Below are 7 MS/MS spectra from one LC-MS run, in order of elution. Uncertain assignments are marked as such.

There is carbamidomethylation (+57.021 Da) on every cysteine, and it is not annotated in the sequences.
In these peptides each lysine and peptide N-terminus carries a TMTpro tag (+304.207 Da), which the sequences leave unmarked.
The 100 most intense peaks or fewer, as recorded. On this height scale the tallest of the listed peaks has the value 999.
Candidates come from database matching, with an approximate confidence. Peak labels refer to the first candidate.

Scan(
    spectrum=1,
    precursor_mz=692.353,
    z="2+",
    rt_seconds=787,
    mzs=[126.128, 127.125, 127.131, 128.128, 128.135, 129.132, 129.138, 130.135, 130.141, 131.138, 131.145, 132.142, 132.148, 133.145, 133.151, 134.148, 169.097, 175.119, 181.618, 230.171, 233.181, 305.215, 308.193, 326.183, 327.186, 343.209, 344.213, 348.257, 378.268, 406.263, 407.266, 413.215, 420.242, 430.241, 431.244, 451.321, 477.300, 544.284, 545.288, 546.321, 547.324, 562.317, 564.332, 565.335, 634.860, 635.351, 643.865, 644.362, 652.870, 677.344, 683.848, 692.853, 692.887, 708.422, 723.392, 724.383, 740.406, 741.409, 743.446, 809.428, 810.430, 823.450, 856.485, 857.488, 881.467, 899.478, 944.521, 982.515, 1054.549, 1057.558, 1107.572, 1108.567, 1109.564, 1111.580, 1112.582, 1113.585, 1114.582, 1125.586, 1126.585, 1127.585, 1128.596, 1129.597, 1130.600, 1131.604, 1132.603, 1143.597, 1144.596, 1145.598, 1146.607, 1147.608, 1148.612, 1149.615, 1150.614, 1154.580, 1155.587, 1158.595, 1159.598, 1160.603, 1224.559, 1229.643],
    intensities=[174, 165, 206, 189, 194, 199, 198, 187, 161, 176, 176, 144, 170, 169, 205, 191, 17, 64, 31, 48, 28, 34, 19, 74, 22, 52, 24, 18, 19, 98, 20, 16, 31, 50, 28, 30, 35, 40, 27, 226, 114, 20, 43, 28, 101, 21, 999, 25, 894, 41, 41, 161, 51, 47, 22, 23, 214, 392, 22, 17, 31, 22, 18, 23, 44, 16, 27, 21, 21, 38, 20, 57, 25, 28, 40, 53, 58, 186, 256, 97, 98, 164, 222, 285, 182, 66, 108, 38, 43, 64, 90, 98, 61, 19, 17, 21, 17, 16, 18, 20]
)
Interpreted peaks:
y1 175.119
y3 343.209
y4 430.241
y5 544.284
y7 740.406
b1 406.263
b2 477.300
y3-17 326.183
y4-17 413.215
y8-98 809.428
b3-98 546.321
b6-98 856.485
a1 378.268
intact tag 305.215
reporter ion 126.128
reporter ion 127.125
reporter ion 127.131
reporter ion 128.128
reporter ion 128.135
reporter ion 129.132
reporter ion 129.138
reporter ion 130.135
reporter ion 130.141
reporter ion 131.138
reporter ion 131.145
reporter ion 132.142
reporter ion 132.148
reporter ion 133.145
reporter ion 133.151
reporter ion 134.148
y3-17 13C 327.186
y3 13C 344.213
b1 13C 407.266
y4 13C 431.244
y5 13C 545.288
b3-98 13C 547.324
Plausible peptides:
- TAS[Phospho]PVNSPAR - 99%
Matched intensity: 41%
Cleavages seen: 7 of 9
Observed mass: 1382.691 Da
Stretches of unproven order: P4-V5, P8-A9

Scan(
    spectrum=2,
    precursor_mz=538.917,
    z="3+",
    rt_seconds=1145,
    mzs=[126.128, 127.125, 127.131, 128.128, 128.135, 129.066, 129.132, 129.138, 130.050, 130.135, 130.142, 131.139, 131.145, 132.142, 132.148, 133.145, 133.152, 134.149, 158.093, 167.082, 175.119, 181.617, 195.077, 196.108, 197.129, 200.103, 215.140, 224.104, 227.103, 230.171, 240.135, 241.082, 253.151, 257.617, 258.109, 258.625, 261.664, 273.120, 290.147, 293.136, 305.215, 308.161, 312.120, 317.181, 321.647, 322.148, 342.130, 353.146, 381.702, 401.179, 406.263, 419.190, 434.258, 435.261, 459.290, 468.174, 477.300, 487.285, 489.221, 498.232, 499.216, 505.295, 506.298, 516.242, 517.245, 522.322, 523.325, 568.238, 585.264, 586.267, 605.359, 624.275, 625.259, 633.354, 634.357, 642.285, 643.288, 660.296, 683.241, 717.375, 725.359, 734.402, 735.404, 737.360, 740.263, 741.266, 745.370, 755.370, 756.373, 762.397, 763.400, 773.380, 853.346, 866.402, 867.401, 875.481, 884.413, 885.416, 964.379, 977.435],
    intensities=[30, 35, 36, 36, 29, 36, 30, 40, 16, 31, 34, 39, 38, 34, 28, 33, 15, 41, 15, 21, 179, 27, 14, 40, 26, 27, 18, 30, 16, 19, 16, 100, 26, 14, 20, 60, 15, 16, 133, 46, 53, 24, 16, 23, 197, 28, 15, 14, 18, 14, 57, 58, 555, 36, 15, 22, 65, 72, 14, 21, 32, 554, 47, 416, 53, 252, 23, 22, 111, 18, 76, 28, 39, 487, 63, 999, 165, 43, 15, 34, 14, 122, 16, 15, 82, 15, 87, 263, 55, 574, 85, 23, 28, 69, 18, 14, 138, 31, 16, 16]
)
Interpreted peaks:
y1 175.119
y2 290.147
y3 419.190
y4 516.242
y4^2+ 258.625
y5 683.241
y6 740.263
y7 853.346
b1 434.258
b2 505.295
b3 633.354
b4 762.397
b5 875.481
y1-17 158.093
y2-17 273.120
y3-18 401.179
y4-18 498.232
y4-17 499.216
y5-98 585.264
y5-98^2+ 293.136
y6-98 642.285
y6-98^2+ 321.647
y7-98 755.370
y8-98 884.413
y8-18 964.379
b2-18 487.285
b4-17 745.370
a1 406.263
a2 477.300
a3 605.359
a4 734.402
AQ internal 200.103
PE internal 227.103
QE internal 258.109
PED internal 342.130
intact tag 305.215
reporter ion 126.128
reporter ion 127.125
reporter ion 127.131
reporter ion 128.128
reporter ion 128.135
reporter ion 129.132
reporter ion 129.138
reporter ion 130.135
reporter ion 130.142
reporter ion 131.139
reporter ion 131.145
reporter ion 132.142
reporter ion 132.148
reporter ion 133.145
reporter ion 133.152
reporter ion 134.149
y6-98^2+ 13C 322.148
b1 13C 435.261
b2 13C 506.298
y4 13C 517.245
y5-98 13C 586.267
b3 13C 634.357
y6-98 13C 643.288
a4 13C 735.404
y6 13C 741.266
y7-98 13C 756.373
b4 13C 763.400
y8-98 13C 885.416
Plausible peptides:
- EAQELGS[Phospho]PEDR - 99%
Matched intensity: 85%
Cleavages seen: 10 of 10
Observed mass: 1613.729 Da
Stretches of unproven order: none

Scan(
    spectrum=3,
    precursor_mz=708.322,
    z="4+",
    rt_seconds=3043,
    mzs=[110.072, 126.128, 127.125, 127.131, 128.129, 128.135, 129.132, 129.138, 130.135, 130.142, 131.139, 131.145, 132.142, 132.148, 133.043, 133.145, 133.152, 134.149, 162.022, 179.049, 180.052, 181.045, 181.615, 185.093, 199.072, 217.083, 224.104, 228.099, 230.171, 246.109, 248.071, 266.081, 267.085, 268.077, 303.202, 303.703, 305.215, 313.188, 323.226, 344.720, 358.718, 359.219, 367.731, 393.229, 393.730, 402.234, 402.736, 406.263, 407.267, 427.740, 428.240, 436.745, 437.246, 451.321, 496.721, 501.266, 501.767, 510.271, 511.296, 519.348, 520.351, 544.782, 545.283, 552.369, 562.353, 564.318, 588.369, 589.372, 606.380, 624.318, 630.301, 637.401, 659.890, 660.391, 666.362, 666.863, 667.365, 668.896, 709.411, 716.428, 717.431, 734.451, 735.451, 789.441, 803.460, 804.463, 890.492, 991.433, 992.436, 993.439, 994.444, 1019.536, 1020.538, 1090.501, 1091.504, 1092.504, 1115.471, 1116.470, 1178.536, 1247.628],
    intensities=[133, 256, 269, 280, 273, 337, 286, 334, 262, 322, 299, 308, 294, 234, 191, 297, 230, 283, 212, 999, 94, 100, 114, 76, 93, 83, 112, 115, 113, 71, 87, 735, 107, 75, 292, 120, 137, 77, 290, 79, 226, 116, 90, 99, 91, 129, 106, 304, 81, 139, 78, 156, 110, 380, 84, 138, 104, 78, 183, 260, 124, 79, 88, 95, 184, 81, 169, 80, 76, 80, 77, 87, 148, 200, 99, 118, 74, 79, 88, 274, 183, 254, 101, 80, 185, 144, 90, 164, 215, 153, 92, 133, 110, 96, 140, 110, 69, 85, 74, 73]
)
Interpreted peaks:
y1 179.049
y2 266.081
b1 406.263
b2 519.348
b3 606.380
y2-18 248.071
b3-18 588.369
b4-18 716.428
b5-98 803.460
b6-98 890.492
b7-98 1019.536
SGT-18 internal 228.099
SGT internal 246.109
immonium H 110.072
immonium C(cam) 133.043
intact tag 305.215
reporter ion 126.128
reporter ion 127.125
reporter ion 127.131
reporter ion 128.129
reporter ion 128.135
reporter ion 129.132
reporter ion 129.138
reporter ion 130.135
reporter ion 130.142
reporter ion 131.139
reporter ion 131.145
reporter ion 132.142
reporter ion 132.148
reporter ion 133.145
reporter ion 133.152
reporter ion 134.149
y1 13C 180.052
y2 13C 267.085
b1 13C 407.267
b2 13C 520.351
b3-18 13C 589.372
b4-18 13C 717.431
b5-98 13C 804.463
b7-98 13C 1020.538
Plausible peptides:
- TLSQS[Phospho]SESGTLPSGPPGHTMEVSC - 80%
- TLS[Phospho]QSSESGTLPSGPPGHTMEVSC - 5%
Localization is not certain.
Observed mass: 2829.259 Da

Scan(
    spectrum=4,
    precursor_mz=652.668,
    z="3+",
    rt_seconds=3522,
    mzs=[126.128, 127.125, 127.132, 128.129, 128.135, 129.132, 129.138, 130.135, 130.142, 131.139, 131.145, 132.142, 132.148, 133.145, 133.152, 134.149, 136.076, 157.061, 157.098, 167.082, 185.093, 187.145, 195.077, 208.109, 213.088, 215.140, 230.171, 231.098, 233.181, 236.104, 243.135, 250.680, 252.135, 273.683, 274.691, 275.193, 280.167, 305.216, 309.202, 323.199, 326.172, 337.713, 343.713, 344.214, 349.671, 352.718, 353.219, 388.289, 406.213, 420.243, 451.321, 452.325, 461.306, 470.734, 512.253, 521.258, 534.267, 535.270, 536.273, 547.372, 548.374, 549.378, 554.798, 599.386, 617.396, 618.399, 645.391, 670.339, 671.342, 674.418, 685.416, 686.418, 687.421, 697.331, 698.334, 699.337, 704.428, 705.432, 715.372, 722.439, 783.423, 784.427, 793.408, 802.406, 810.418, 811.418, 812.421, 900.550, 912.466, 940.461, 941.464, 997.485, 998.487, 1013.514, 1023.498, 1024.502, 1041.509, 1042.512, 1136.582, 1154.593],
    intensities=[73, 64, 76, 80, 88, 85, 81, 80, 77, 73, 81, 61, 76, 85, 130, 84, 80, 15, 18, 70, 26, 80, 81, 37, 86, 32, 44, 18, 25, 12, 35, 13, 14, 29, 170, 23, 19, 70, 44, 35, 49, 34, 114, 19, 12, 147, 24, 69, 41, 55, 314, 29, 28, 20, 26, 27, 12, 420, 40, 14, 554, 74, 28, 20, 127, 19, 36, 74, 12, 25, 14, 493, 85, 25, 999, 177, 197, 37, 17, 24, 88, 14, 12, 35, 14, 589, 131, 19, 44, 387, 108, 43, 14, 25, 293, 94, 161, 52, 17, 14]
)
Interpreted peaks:
y1 451.321
y2 548.374
y2^2+ 274.691
y3 715.372
y4 802.406
b1 420.243
b2 535.270
b3 698.334
b4 811.418
b5 940.461
b6 1041.509
b7 1154.593
y3-98 617.396
y3-98^2+ 309.202
y4-98 704.428
y4-98^2+ 352.718
b4-18 793.408
b6-18 1023.498
b7-18 1136.582
a3 670.339
a4 783.423
a5 912.466
a6 1013.514
TL-28 internal 187.145
ET-18 internal 213.088
TL internal 215.140
ET internal 231.098
LE internal 243.135
immonium Y 136.076
intact tag 305.216
reporter ion 126.128
reporter ion 127.125
reporter ion 127.132
reporter ion 128.129
reporter ion 128.135
reporter ion 129.132
reporter ion 129.138
reporter ion 130.135
reporter ion 130.142
reporter ion 131.139
reporter ion 131.145
reporter ion 132.142
reporter ion 132.148
reporter ion 133.145
reporter ion 133.152
reporter ion 134.149
y2^2+ 13C 275.193
y4-98^2+ 13C 353.219
y1 13C 452.325
b2 13C 536.273
y2 13C 549.378
y3-98 13C 618.399
a3 13C 671.342
b3 13C 699.337
y4-98 13C 705.432
a4 13C 784.427
b4 13C 812.421
b5 13C 941.464
b6-18 13C 1024.502
b6 13C 1042.512
Plausible peptides:
- DDYLETLSS[Phospho]PK - 99%
Matched intensity: 81%
Cleavages seen: 10 of 10
Observed mass: 1954.982 Da
Stretches of unproven order: none

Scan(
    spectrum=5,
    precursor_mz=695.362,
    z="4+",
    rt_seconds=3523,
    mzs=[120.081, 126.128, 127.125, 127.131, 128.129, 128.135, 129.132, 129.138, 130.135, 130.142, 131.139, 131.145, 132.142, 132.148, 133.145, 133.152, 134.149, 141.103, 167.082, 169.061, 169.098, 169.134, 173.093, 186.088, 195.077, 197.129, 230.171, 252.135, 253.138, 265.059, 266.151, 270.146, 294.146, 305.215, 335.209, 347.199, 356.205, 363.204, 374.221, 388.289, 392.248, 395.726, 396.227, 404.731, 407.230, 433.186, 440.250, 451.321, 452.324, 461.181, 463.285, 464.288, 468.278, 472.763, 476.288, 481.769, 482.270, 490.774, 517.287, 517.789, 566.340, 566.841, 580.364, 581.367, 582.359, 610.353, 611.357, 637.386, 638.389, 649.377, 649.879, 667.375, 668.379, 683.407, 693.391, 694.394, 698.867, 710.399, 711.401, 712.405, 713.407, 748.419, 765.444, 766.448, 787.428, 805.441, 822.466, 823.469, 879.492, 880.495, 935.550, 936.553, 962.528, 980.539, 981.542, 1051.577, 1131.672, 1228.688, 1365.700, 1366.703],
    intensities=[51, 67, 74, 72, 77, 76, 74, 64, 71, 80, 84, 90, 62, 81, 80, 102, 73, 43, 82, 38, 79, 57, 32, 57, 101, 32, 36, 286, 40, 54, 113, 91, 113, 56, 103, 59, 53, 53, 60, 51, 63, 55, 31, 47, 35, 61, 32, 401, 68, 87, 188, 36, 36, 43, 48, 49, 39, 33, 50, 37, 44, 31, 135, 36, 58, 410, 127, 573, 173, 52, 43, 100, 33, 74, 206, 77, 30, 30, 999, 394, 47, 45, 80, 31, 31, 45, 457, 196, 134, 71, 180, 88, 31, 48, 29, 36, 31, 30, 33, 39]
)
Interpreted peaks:
y1 451.321
y2 580.364
y3 637.386
y4 765.444
y5 822.466
y6 935.550
y6^2+ 468.278
y8 1131.672
y8^2+ 566.340
b1 392.248
b2 463.285
b3 610.353
b4 711.401
b6 879.492
b7 980.539
b8 1051.577
y4-17 748.419
y4-18^2+ 374.221
y5-17 805.441
y10-98^2+ 649.377
b4-18 693.391
b7-18 962.528
b12-18 1365.700
a3 582.359
a4 683.407
PA-28 internal 141.103
PA internal 169.098
PV-28 internal 169.134
AT internal 173.093
GQ internal 186.088
PV internal 197.129
TPA-18 internal 252.135
PS[Phospho] internal 265.059
TPA internal 270.146
PS[Phospho]PV internal 461.181
immonium F 120.081
intact tag 305.215
reporter ion 126.128
reporter ion 127.125
reporter ion 127.131
reporter ion 128.129
reporter ion 128.135
reporter ion 129.132
reporter ion 129.138
reporter ion 130.135
reporter ion 130.142
reporter ion 131.139
reporter ion 131.145
reporter ion 132.142
reporter ion 132.148
reporter ion 133.145
reporter ion 133.152
reporter ion 134.149
TPA-18 internal 13C 253.138
y1 13C 452.324
b2 13C 464.288
y8^2+ 13C 566.841
y2 13C 581.367
b3 13C 611.357
y3 13C 638.389
y10-98^2+ 13C 649.879
b4-18 13C 694.394
b4 13C 712.405
b4 13C2 713.407
y4 13C 766.448
y5 13C 823.469
b6 13C 880.495
y6 13C 936.553
b7 13C 981.542
b12-18 13C 1366.703
Plausible peptides:
- SAFTPATATGSSPS[Phospho]PVLGQGEK - 80%
- SAFTPATAT[Phospho]GSSPSPVLGQGEK - 15%
Localization is not certain.
Observed mass: 2777.419 Da

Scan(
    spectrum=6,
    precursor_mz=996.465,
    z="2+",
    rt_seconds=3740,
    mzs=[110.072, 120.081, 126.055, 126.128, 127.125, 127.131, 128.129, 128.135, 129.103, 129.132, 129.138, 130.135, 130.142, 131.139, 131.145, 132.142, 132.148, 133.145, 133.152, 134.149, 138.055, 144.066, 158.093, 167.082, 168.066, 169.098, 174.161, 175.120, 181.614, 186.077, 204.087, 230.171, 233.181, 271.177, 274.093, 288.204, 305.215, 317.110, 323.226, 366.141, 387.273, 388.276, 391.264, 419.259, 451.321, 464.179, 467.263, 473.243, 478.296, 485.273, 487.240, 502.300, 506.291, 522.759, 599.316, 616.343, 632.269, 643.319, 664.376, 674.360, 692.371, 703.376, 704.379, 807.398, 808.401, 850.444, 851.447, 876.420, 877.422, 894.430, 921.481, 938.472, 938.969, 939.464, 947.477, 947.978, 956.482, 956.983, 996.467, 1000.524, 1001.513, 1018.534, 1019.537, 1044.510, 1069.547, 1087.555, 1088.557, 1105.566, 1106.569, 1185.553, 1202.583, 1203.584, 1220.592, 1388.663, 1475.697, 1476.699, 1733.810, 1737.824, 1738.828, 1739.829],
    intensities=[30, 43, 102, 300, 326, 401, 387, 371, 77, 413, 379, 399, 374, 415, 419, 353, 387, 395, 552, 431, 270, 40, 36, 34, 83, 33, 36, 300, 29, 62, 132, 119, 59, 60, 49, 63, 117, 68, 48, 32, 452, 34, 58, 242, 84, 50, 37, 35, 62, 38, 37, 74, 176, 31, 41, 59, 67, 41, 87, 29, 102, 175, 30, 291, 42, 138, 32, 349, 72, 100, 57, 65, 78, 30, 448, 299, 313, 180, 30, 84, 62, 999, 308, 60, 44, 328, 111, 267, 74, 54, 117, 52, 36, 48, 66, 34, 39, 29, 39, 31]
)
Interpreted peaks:
y1 175.120
y2 288.204
y3 387.273
y4 502.300
y5 616.343
y6 703.376
y7 850.444
y8 921.481
y9 1018.534
b1 419.259
b2 506.291
b3 692.371
b4 807.398
y1-17 158.093
y2-17 271.177
y4-17 485.273
y5-17 599.316
y9-18 1000.524
y9-17 1001.513
y10-98 1087.555
y11-98 1202.583
y12-98 1388.663
y13-98 1475.697
b3-18 674.360
b5-98 876.420
b7-98 1044.510
a1 391.264
a2 478.296
a3 664.376
p-98^2+ 947.477
p^2+ 996.467
PA internal 169.098
SND internal 317.110
FSND internal 464.179
PAFSND internal 632.269
immonium F 120.081
intact tag 305.215
reporter ion 126.128
reporter ion 127.125
reporter ion 127.131
reporter ion 128.129
reporter ion 128.135
reporter ion 129.132
reporter ion 129.138
reporter ion 130.135
reporter ion 130.142
reporter ion 131.139
reporter ion 131.145
reporter ion 132.142
reporter ion 132.148
reporter ion 133.145
reporter ion 133.152
reporter ion 134.149
y3 13C 388.276
y6 13C 704.379
b4 13C 808.401
y7 13C 851.447
b5-98 13C 877.422
p-98^2+ 13C 947.978
y9 13C 1019.537
y10-98 13C 1088.557
y11-98 13C 1203.584
y13-98 13C 1476.699
Plausible peptides:
- NSWDS[Phospho]PAFSNDVIR - 99%
Matched intensity: 82%
Cleavages seen: 13 of 13
Observed mass: 1990.915 Da
Stretches of unproven order: none

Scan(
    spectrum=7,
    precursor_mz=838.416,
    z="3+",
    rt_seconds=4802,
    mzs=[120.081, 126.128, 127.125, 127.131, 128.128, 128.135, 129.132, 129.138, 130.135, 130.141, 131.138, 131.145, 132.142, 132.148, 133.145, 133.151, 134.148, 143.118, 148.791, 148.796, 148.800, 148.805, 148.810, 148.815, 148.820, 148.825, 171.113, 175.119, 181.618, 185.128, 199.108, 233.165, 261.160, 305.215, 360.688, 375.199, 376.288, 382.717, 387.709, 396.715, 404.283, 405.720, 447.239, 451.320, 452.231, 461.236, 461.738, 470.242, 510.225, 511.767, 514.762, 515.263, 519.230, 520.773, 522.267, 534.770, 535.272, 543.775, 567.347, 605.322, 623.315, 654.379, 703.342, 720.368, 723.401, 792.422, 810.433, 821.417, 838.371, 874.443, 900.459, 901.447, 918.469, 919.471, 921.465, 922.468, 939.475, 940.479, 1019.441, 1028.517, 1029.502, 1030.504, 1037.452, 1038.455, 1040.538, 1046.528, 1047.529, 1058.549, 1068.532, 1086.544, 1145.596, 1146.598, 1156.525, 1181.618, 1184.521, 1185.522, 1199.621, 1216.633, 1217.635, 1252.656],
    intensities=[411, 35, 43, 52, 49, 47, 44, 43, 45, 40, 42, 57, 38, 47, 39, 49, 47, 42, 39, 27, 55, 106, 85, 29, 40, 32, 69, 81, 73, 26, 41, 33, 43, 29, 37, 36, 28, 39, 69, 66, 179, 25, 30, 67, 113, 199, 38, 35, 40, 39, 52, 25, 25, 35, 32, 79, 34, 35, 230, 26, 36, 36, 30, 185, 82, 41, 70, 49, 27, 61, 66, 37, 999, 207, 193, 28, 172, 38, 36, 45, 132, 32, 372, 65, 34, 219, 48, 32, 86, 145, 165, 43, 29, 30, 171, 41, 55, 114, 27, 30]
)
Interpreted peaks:
y1 175.119
y3 375.199
y4 522.267
y5 623.315
y6 720.368
y6^2+ 360.688
y7 821.417
y8 918.469
y9 1046.528
y10 1145.596
y11 1216.633
b1 404.283
b2 567.347
b3 654.379
b6 1037.452
b7 1184.521
y6-17 703.342
y8-18 900.459
y8-17 901.447
y9-18 1028.517
y9-17 1029.502
y9-18^2+ 514.762
b4-98 723.401
b5-98 810.433
b6-98 939.475
b6-18 1019.441
b7-98 1086.544
b8-98 1199.621
a1 376.288
a7 1156.525
AV-28 internal 143.118
AV internal 171.113
LA internal 185.128
PT internal 199.108
FL-28 internal 233.165
FL internal 261.160
immonium F 120.081
intact tag 305.215
reporter ion 126.128
reporter ion 127.125
reporter ion 127.131
reporter ion 128.128
reporter ion 128.135
reporter ion 129.132
reporter ion 129.138
reporter ion 130.135
reporter ion 130.141
reporter ion 131.138
reporter ion 131.145
reporter ion 132.142
reporter ion 132.148
reporter ion 133.145
reporter ion 133.151
reporter ion 134.148
y9-18^2+ 13C 515.263
y8 13C 919.471
b6-98 13C 940.479
y9-17 13C 1030.504
b6 13C 1038.455
y9 13C 1047.529
y10 13C 1146.598
b7 13C 1185.522
y11 13C 1217.635
Plausible peptides:
- VYSS[Phospho]SEFLAVQPTPTFAER - 90%
- VYSSS[Phospho]EFLAVQPTPTFAER - 10%
Localization is not certain.
Matched intensity: 74%
Cleavages seen: 15 of 18
Observed mass: 2512.226 Da
Stretches of unproven order: S4-E6, A17-E18

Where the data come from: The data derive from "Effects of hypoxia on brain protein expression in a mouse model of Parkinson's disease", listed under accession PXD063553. The sample was taken from Mus musculus. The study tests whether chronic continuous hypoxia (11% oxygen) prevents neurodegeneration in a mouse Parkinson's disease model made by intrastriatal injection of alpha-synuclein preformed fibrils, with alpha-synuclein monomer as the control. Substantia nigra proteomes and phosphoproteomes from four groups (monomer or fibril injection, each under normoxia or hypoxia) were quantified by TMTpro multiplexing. Experimental condition: strain: C57BL/6J; material: substantia nigra; extract: phosphopeptide enrichment (Fe-NTA); method: TMTpro multiplex, Orbitrap LC-MS/MS; mixed conditions: alpha-synuclein monomer or preformed fibril injection, normoxia (21% oxygen) or hypoxia (11% oxygen). Enzyme used for proteolysis: trypsin. The spectra were recorded with HCD fragmentation.